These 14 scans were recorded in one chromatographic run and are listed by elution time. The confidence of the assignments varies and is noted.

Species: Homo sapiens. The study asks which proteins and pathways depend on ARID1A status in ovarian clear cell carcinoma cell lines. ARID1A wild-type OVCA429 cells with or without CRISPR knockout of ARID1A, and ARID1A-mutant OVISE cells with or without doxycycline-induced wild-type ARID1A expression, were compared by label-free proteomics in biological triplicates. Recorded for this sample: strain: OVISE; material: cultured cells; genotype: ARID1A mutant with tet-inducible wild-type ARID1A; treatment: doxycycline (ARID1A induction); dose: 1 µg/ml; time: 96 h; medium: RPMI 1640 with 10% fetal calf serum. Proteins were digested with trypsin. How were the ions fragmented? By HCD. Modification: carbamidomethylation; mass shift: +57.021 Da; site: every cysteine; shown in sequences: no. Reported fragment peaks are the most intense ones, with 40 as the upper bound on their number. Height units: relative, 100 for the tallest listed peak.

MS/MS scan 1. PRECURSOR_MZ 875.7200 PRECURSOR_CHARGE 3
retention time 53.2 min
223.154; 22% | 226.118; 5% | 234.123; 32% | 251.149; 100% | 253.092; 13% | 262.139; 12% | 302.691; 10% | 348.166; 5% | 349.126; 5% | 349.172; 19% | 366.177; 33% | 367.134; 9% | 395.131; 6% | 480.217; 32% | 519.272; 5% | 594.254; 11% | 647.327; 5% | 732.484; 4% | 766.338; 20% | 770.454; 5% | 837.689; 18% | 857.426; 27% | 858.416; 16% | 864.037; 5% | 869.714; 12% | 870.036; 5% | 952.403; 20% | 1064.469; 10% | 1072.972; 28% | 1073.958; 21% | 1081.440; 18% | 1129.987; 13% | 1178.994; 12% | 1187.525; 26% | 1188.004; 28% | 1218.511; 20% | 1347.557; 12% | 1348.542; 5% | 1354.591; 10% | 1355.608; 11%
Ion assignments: a2 (223.154); b2 (251.149); internal HD (253.092); y2 (262.139); b3-18 (348.166); y3 (349.172); b3 (366.177); internal HDN (367.134); b4 (480.217); y5 (594.254); y7 (766.338); y22^3+ (837.689); precursor-17^3+ (869.714); y9 (952.403); b19-17^2+ (1064.469); b19^2+ (1072.972); y10 (1081.440); y20^2+ (1129.987); y21-17^2+ (1178.994); y11 (1218.511); y12 (1347.557)
Call: LHDNPLTDENKEHEADTANMSDK at M+1 (tentative); alternatively LHDN[Deamidated]PLTDENKEHEADTANMSDK (speculative)
Precursor neutral mass: 2624.138 Da (M+1 peak)

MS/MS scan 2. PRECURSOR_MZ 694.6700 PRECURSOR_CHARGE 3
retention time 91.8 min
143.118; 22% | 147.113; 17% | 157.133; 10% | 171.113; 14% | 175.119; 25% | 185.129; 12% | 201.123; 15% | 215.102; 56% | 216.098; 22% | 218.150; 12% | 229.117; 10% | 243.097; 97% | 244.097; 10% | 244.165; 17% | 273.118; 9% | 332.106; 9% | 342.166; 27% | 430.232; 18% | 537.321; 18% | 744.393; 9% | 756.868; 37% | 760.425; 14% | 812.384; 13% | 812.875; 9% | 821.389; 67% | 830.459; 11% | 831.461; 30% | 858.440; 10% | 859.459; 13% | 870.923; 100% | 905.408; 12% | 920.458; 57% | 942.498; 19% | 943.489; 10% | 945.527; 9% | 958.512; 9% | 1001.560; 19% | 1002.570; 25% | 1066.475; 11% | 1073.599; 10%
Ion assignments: y1 (175.119); internal EV-28 (201.123); a2 (215.102); internal EV (229.117); b2 (243.097); b3 (342.166); internal TTQV (430.232); y12^2+ (756.868); y13-18^2+ (812.384); y13-17^2+ (812.875); y13^2+ (821.389); y14^2+ (870.923); y8-17 (1066.475)
Call: [Acetyl]-AEVVETTQVYTEEETRR (good)
Theoretical neutral mass: 2080.9913 Da; Bond coverage: 5 of 16; Precursor neutral mass: 2080.988 Da; Residues the ladder does not order: A1-E2, T6-R16

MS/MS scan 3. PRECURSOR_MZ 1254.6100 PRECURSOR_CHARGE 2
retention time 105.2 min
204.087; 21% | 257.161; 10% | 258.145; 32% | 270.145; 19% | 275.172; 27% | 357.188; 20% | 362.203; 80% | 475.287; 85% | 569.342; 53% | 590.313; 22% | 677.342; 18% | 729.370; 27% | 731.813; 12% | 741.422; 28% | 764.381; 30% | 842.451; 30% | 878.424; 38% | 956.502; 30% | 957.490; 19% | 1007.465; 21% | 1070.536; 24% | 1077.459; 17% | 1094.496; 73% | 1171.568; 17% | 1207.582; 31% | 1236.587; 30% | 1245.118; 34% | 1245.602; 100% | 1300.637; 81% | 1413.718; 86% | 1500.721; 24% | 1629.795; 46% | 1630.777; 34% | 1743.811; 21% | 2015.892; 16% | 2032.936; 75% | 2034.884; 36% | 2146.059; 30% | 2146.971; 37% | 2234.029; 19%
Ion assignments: y2-18 (257.161); y2-17 (258.145); y2 (275.172); b3 (357.188); y3 (362.203); y4 (475.287); b5 (569.342); y5 (590.313); y6 (677.342); b6 (729.370); y7 (764.381); b7 (842.451); y8 (878.424); b8 (956.502); y9 (1007.465); b9 (1070.536); y10-17 (1077.459); y10 (1094.496); y11 (1207.582); precursor-18^2+ (1245.118); precursor-17^2+ (1245.602); b11 (1300.637); b12 (1413.718); b14 (1629.795); b15 (1743.811); b18-17 (2015.892); b18 (2032.936)
Call: RAELVCLNNTEISENSSDLSQK at M+1 (good)
Theoretical neutral mass: 2506.1969 Da; Bond coverage: 16 of 21; Precursor neutral mass: 2507.205 Da (M+1 peak); Residues the ladder does not order: R1-E3, L4-V5, T10-E11, Q21-K22

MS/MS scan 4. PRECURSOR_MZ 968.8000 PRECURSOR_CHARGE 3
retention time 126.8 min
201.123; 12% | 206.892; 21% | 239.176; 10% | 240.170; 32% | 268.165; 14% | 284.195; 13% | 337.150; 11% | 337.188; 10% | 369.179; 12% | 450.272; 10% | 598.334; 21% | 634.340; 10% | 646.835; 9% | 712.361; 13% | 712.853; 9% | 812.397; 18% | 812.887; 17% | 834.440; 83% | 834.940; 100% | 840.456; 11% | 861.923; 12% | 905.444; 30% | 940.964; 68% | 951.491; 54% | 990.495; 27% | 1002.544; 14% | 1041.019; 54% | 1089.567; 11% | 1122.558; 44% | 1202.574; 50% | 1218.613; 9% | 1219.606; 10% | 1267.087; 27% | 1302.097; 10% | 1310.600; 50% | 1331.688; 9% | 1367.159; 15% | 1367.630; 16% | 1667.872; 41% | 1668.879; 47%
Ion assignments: internal LS (201.123); b3 (284.195); y5 (634.340); y10^2+ (646.835); y11^2+ (712.361); y13^2+ (812.397); y14^2+ (861.923); y15^2+ (905.444); y16^2+ (940.964); y17^2+ (990.495); y18^2+ (1041.019); y19^2+ (1122.558); y20^2+ (1202.574); y21^2+ (1267.087); y22-17^2+ (1302.097); y22^2+ (1310.600); y23^2+ (1367.159)
Call: VALSECYTVASVAEMPQNYRPHPQR at M+1 (good)
Theoretical neutral mass: 2902.3854 Da; Bond coverage: 14 of 24; Precursor neutral mass: 2903.378 Da (M+1 peak); Residues the ladder does not order: V1-A2, A13-E14, P16-R20, P21-R25

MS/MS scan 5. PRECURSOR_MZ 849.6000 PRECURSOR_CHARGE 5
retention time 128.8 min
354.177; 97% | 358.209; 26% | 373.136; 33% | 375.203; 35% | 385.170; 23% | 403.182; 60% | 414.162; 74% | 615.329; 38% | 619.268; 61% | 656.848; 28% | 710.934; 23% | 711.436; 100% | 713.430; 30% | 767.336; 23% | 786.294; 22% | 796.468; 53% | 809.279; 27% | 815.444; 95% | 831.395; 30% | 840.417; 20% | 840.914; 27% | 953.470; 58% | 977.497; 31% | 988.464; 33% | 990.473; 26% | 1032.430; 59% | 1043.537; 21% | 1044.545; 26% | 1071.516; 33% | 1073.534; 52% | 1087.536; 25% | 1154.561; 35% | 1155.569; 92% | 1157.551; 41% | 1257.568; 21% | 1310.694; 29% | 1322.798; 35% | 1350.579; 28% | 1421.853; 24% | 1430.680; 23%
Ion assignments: internal PQQ (354.177); y3 (358.209); internal QED (373.136); b3 (375.203); internal DPNS (414.162); y5 (615.329); b5 (619.268); y25^3+ (953.470); y8 (988.464); b9 (1032.430); y9 (1087.536)
Call: VFQEDPNSDPQQPTFSLTAHLHQAHSQDVNCVAWNPK at M+1 (speculative); alternatively VFQEDPNSDPQQPTFSLTAHLHQ[Deamidated]AHSQDVNCVAWNPK (speculative); alternatively VFQEDPNSDPQQPTFSLTAHLHQAHSQ[Deamidated]DVNCVAWNPK (speculative)
Precursor neutral mass: 4242.964 Da (M+1 peak)

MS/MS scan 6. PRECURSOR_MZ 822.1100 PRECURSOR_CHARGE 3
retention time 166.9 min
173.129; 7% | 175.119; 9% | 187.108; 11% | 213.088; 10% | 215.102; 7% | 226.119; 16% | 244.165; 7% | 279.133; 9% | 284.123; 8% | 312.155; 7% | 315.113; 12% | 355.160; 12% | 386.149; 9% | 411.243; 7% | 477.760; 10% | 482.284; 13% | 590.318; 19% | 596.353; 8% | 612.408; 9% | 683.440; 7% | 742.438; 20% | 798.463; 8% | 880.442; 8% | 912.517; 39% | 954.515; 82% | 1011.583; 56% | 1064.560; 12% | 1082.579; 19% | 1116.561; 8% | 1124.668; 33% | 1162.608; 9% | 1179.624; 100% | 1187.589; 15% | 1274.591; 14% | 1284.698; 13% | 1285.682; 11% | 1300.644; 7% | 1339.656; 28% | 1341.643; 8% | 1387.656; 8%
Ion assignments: y1 (175.119); internal PD (213.088); internal PGA (226.119); internal APD (284.123); internal CPG (315.113); internal CPGA (386.149); y3 (411.243); y8^2+ (477.760); y4 (482.284); y11^2+ (590.318); b6 (612.408); b7 (683.440); y6 (742.438); b8 (798.463); b9 (912.517); y8 (954.515); b10 (1011.583); y10-18 (1064.560); y10 (1082.579); b11 (1124.668); y11-17 (1162.608); y11 (1179.624); b12 (1284.698); y12 (1339.656)
Call: KGTVLLADNVICPGAPDFLAHVR at M+1 (good)
Theoretical neutral mass: 2462.3104 Da; Bond coverage: 13 of 22; Precursor neutral mass: 2463.308 Da (M+1 peak); Residues the ladder does not order: K1-L6, G14-A15, P16-D17, F18-L19, H21-V22

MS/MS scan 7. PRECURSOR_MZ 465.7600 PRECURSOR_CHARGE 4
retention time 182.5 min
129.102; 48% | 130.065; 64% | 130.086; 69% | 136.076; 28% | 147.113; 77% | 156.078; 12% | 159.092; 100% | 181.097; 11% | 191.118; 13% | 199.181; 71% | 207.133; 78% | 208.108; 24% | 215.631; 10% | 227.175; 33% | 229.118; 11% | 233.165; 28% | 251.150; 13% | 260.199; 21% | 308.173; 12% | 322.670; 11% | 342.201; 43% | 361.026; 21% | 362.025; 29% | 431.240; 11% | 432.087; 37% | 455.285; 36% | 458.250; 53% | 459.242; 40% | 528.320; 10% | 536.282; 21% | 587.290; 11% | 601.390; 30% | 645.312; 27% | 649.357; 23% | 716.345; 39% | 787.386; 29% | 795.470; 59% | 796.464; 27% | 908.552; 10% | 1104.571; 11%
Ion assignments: y1-18 (129.102); y1-17 (130.086); y1 (147.113); W immonium (159.092); internal EV (229.118); internal LH (251.150); y2 (260.199); internal LGH (308.173); internal LEV (342.201); internal LEVL (455.285); b12^3+ (458.250); b4-18 (459.242); y9^2+ (528.320); y5 (601.390); b5-18 (645.312); b6-18 (716.345); b7-18 (787.386); y7 (795.470); y8 (908.552); b10-18 (1104.571)
Call: Q[Deamidated]PLHWAAFLGHLEVLK (tentative); alternatively QPLHWAAFLGHLEVLK at M+1 (tentative)
Precursor neutral mass: 1859.011 Da

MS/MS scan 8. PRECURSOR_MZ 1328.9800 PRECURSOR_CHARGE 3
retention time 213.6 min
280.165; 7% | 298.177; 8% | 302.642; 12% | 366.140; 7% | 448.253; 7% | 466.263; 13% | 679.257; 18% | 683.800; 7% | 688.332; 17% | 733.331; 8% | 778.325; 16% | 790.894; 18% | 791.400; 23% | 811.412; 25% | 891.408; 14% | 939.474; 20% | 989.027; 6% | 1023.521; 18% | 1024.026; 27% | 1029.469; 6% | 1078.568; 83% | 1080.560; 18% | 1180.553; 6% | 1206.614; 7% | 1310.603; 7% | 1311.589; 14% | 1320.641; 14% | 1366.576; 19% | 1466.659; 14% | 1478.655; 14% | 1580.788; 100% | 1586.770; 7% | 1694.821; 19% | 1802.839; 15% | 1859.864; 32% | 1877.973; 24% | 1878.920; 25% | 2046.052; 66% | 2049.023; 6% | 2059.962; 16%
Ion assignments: internal PSL-18 (280.165); internal PSL (298.177); internal PAPSL (466.263); internal PSDSYE (679.257); b6 (688.332); y13^2+ (790.894); y13^2+ M+1 (791.400); y6 (811.412); y16^2+ (939.474); y18^2+ (1023.521); y18^2+ M+1 (1024.026); y9 (1078.568); y10 (1206.614); b12 (1366.576); y13 (1580.788); y16 (1877.973); y18 (2046.052)
Call: VTVQMEPSDSYEVLSCIPAPSLPYNQPGICYTLVR at M+1 (tentative)
Precursor neutral mass: 3983.918 Da (M+1 peak)

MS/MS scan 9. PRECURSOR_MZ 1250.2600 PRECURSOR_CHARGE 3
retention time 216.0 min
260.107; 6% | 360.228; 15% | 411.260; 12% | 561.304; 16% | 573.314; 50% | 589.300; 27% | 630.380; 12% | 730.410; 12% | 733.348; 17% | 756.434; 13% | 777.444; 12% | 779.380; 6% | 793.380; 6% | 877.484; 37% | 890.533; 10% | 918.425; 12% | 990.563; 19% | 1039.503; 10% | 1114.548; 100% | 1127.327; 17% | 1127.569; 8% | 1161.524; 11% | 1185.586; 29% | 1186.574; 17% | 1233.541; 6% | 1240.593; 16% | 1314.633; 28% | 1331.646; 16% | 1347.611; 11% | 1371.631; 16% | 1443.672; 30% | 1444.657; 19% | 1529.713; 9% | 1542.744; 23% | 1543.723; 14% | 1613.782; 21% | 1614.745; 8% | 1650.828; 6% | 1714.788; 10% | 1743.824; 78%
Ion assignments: a6 (561.304); y5 (573.314); b6 (589.300); y6 (733.348); y8 (918.425); y10 (1114.548); y11 (1185.586); y12 (1314.633); y13 (1443.672); y14 (1542.744); y15 (1613.782)
Call: FGGVDIPNSPFTVMATDGEVTAVEEAPVNACPPGFR (good)
Theoretical neutral mass: 3747.7549 Da; Bond coverage: 10 of 35; Precursor neutral mass: 3747.758 Da; Residues the ladder does not order: F1-I6, P7-T21, P27-V28, N29-A30, P32-R36

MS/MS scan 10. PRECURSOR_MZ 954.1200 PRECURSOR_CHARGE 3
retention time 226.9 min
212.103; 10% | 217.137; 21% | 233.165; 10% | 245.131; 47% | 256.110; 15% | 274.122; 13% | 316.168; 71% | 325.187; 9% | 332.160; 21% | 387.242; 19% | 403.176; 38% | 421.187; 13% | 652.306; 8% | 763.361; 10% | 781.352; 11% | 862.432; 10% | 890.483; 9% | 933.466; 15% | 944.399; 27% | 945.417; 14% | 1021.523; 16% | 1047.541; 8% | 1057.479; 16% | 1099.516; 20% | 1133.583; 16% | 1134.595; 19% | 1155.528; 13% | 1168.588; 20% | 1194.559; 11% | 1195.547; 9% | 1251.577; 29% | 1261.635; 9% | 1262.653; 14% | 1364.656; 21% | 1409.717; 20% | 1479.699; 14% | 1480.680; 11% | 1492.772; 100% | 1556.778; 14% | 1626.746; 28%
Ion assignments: b2-18 (256.110); b2 (274.122); b3-18 (403.176); b3 (421.187); y5 (652.306); y6 (781.352); y7 (944.399); b8-17 (945.417); y8 (1057.479); y19^2+ (1099.516); y9 (1194.559); y10 (1251.577); y11 (1364.656); y12 (1479.699); y13 (1626.746)
Call: WSFLQGQDSAIFDLGHLYEEYQGR at M+1 (good)
Theoretical neutral mass: 2858.3300 Da; Bond coverage: 12 of 23; Precursor neutral mass: 2859.338 Da (M+1 peak); Residues the ladder does not order: W1-S2, L4-Q5, G6-I11, E20-R24
Likely interfering peptide: YSVFFQSLAVVEQEMK (2+), giving y6 (763.361); y7 (862.432); y8 (933.466); y10 (1133.583)

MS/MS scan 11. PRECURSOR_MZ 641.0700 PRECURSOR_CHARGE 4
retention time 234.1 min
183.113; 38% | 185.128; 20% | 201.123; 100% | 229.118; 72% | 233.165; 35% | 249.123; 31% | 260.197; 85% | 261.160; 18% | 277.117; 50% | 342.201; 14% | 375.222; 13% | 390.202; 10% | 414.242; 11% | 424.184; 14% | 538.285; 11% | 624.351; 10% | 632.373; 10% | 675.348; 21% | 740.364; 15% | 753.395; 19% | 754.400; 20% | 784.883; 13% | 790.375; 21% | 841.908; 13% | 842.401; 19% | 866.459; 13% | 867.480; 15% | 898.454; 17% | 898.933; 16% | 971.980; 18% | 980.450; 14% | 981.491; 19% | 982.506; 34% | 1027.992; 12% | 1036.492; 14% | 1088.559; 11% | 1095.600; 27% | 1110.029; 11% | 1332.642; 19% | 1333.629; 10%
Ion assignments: a2 (201.123); b2 (229.118); internal IF-28 (233.165); internal FE-28 (249.123); y2 (260.197); internal IF (261.160); internal FE (277.117); b3 (342.201); y3 (375.222); internal IFE (390.202); internal FEF (424.184); y4 (538.285); y5 (675.348); y18^3+ (740.364); y13^2+ (784.883); y6 (790.375); y14^2+ (841.908); y15^2+ (898.454); y16^2+ (971.980); y17-17^2+ (1027.992); y17^2+ (1036.492); y9 (1088.559); y18^2+ (1110.029); y11 (1332.642)
Call: LDIFEFLNHVEDGLKDHYDIK at M+1 (fair); alternatively LDIFEFLN[Deamidated]HVEDGLKDHYDIK (speculative)
Precursor neutral mass: 2560.251 Da (M+1 peak)

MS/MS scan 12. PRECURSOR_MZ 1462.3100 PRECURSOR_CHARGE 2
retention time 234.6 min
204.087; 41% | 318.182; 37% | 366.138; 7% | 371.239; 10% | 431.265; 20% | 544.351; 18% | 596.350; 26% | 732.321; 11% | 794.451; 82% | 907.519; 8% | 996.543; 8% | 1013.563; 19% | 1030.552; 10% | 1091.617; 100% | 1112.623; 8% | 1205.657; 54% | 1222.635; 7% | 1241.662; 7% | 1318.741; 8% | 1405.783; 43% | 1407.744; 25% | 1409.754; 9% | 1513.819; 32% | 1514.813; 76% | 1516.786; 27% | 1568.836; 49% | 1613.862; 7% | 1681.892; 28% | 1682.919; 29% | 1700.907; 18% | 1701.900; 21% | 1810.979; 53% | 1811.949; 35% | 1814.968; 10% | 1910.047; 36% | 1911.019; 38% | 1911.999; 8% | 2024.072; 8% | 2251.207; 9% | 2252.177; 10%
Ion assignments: b3 (318.182); y3 (371.239); b4 (431.265); b5 (544.351); y5 (596.350); y7 (794.451); y8 (907.519); b9-17 (996.543); b9 (1013.563); y10 (1091.617); y11 (1205.657); y12 (1318.741); y13 (1405.783); y14 (1568.836); b15-17 (1700.907); b15-17 M+1 (1701.900); y16 (1810.979); b16-17 (1814.968); y17 (1910.047); b17-18 (1911.019); b17-17 (1911.999); y20 (2251.207)
Call: AVFLLQNNLVELYSLNPSLPTPQPVR at M+1 (good)
Theoretical neutral mass: 2921.6015 Da; Bond coverage: 15 of 25; Precursor neutral mass: 2922.605 Da (M+1 peak); Residues the ladder does not order: A1-F3, N7-L9, E11-L12, P17-S18, P20-T21, P22-Q23, P24-R26

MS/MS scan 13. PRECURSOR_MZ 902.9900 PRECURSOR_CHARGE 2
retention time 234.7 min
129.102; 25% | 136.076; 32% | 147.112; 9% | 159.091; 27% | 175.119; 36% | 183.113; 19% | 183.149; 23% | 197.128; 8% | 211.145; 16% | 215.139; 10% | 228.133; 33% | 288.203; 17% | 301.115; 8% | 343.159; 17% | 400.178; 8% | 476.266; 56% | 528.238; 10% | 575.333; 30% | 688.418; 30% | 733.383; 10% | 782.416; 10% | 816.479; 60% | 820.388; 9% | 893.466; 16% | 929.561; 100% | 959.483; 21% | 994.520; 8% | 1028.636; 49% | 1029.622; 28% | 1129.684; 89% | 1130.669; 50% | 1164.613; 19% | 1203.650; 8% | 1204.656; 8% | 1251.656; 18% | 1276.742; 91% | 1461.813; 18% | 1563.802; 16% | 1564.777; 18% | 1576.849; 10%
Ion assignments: y1 (175.119); b2 (228.133); y2 (288.203); internal DGQ (301.115); b3 (343.159); b4 (400.178); y4 (476.266); b5 (528.238); y5 (575.333); y6 (688.418); y7 (816.479); y8 (929.561); y9 (1028.636); y10 (1129.684); y11 (1276.742); y13 (1461.813); y14 (1576.849)
Call: LNDGQFTVIQLVGMLR at M+1 (good)
Theoretical neutral mass: 1802.9713 Da; Bond coverage: 13 of 15; Precursor neutral mass: 1803.965 Da (M+1 peak); Residues the ladder does not order: L1-N2, G13-M14

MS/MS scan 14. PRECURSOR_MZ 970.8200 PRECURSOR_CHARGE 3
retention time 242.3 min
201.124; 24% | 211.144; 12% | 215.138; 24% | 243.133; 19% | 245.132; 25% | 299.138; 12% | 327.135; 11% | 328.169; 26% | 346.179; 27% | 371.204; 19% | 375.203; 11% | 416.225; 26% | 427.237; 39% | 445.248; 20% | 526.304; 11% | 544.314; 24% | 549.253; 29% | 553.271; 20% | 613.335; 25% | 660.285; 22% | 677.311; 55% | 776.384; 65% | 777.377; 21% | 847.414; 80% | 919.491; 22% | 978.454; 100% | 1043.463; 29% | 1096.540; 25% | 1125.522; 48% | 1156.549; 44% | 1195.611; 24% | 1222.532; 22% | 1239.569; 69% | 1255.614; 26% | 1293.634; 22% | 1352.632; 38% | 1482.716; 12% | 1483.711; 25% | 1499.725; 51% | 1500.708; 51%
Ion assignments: y2-17 (201.124); b2 (245.132); b3-18 (328.169); b3 (346.179); internal FLN (375.203); b4-18 (427.237); b4 (445.248); b5-18 (526.304); b5 (544.314); y5 (549.253); b6-18 (613.335); y6-17 (660.285); y6 (677.311); y7 (776.384); y8 (847.414); y9 (978.454); y10 (1125.522); y11-17 (1222.532); y11 (1239.569); b13-18 (1293.634); y13 (1499.725)
Call: LMTVVSGPDPVNTVFLNFMAVQDDTAK at M+1 (good)
Theoretical neutral mass: 2908.4351 Da; Bond coverage: 12 of 26; Precursor neutral mass: 2909.438 Da (M+1 peak); Residues the ladder does not order: L1-M2, S6-V14, F15-L16, D23-K27